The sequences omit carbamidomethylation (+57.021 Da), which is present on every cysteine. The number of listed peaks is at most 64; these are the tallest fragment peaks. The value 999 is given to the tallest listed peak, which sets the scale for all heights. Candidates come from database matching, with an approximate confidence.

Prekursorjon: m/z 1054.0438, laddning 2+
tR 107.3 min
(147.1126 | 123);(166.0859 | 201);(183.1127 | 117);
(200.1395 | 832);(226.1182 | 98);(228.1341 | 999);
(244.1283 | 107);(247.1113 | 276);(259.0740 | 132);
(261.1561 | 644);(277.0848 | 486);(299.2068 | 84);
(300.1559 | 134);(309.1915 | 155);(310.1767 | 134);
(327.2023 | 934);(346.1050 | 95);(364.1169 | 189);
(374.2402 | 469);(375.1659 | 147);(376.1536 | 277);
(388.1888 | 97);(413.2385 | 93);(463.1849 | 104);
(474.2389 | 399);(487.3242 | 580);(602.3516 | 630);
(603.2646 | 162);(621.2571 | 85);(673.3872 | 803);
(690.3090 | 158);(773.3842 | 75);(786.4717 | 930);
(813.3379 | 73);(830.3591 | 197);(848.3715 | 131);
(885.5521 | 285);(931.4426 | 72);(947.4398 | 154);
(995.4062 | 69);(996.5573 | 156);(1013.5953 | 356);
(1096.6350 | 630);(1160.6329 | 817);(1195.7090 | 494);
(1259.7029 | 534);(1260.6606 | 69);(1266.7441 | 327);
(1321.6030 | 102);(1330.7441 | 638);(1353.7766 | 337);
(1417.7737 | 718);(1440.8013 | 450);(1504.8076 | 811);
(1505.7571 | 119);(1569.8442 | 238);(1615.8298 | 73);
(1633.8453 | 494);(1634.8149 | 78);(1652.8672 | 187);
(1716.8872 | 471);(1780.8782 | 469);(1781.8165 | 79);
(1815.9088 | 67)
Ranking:
1. NLVM[+15.9949]ESSAVM[+15.9949]QVLADLLNK (very high)
Elemental formula: C89H155N23O31S2 | Calculated monoisotopic mass: 2106.0701 Da | Precursor mass error: +1.4 ppm | Explained intensity: 88% | Protein's organism: Sordaria macrospora | Precursor neutral mass: 2106.073 Da | Residues whose order the peaks leave open: N1-L2, Q11-V12
Assigned peaks:
228.1341 b2
327.2023 b3
786.4717 y7
200.1395 a2
1160.6329 y10
1504.8076 y14
673.3872 y6
1417.7737 y13
261.1561 y2
1330.7441 y12
602.3516 y5
1096.6350 y10-CH4SO
487.3242 y4
1259.7029 y11
1195.7090 y11-CH4SO
1633.8453 y15
277.0848 internal M[+15.9949]E
1716.8872 y16-CH4SO
374.2402 y3
1780.8782 y16
1440.8013 y14-CH4SO
474.2389 b4
1013.5953 y9
1353.7766 y13-CH4SO
1266.7441 y12-CH4SO
376.1536 internal VM[+15.9949]E
247.1113 internal VM[+15.9949]
1569.8442 y15-CH4SO
364.1169 internal M[+15.9949]ES
690.3090 b6
309.1915 b3-H2O
947.4398 b9
300.1559 internal LAD
310.1767 b3-NH3
259.0740 internal M[+15.9949]E-H2O
848.3715 b8
147.1126 y1
244.1283 y2-NH3
463.1849 internal VM[+15.9949]ES
1321.6030 b12
346.1050 internal M[+15.9949]ES-H2O
413.2385 internal LADL
299.2068 a3
1615.8298 y15-H2O

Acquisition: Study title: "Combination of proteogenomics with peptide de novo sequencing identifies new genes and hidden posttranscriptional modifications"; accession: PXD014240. Origin (species): Sordaria macrospora. Experimental condition: strain: R19027 (wild type); genotype: wild type; genome: PRJNA391581; material: mycelium; time: 7 days; medium: BMM liquid medium; method: trypsin digestion, pH 8. The peptides come from proteins digested with trypsin.